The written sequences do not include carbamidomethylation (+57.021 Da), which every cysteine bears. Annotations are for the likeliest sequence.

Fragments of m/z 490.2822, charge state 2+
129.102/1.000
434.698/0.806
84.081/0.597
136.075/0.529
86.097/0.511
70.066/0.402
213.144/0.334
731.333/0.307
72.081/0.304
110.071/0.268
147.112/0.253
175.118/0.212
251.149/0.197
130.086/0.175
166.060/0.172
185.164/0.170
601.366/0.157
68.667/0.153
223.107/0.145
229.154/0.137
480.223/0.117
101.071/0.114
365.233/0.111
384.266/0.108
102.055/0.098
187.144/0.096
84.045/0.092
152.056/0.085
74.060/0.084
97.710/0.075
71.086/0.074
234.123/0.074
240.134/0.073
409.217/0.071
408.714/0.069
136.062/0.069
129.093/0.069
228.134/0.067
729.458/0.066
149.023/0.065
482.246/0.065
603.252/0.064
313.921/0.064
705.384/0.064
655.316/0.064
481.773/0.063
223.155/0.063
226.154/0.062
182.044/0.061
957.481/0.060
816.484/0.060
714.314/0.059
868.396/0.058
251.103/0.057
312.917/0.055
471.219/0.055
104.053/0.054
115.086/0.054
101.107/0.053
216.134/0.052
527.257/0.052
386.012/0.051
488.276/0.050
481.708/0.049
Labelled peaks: 147.112 (y1+), 488.276 (y4+), 601.366 (y5+), 729.458 (y6+), 365.233 (y6++), 816.484 (y7+), 251.103 (b2+), 705.384 (b6+), 129.102 (y1-H2O+), 130.086 (y1-NH3+), 408.714 (b7-NH3++), 223.107 (a2+), 481.773 (parent-NH3++), 72.081 (imm(V)), 84.045 (imm(Q-NH3)), 84.081 (imm(K-NH3)), 86.097 (imm(L/I)), 101.071 (imm(Q)), 101.107 (imm(K)), 136.075 (imm(Y)), 409.217 (b7-NH3++ M+1)
Best candidate: YSKLNVQK (90%)
PTMs: none
Chemical formula: C44H74N12O13
Theoretical neutral mass: 978.5498 Da
Mass error: +0.0 ppm
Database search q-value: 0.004
Cleavage: one end was not made by the enzyme
Residues whose order the peaks leave open: N5-V6

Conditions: The study's record names Homo sapiens and Mus musculus. Protein cleavage by trypsin. Instrument = Q Exactive.